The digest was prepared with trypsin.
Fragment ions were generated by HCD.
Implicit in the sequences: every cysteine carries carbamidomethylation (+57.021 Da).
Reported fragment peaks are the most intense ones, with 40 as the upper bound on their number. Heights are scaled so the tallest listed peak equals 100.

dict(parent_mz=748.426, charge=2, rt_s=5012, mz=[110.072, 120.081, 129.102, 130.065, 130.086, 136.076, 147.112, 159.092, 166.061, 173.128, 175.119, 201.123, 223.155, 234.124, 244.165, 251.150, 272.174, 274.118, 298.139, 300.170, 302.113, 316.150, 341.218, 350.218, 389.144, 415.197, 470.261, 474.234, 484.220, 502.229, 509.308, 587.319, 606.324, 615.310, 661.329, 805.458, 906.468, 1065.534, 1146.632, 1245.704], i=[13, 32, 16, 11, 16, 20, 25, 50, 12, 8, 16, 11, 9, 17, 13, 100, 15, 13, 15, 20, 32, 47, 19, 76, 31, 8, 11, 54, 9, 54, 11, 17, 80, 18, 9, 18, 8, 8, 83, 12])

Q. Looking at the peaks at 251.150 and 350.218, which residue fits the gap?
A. A gap of 99.068 fits valine (V), residue mass 99.068.

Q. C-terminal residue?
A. Residue: lysine (K).

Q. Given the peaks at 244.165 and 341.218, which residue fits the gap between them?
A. A difference of 97.053 is observed; it matches proline (P), residue mass 97.053.

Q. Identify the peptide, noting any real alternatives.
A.
#1 LHVPLMPAQPAPPK 0.99

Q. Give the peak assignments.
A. 147.112 is y1, 244.165 is y2, 341.218 is y3, 509.308 is y5, 805.458 is y8, 1146.632 is y11, 1245.704 is y12, 251.150 is b2, 350.218 is b3, 129.102 is y1-H2O, 130.086 is y1-NH3, 223.155 is a2, 110.072 is immonium H

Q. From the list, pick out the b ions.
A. b2 and b3.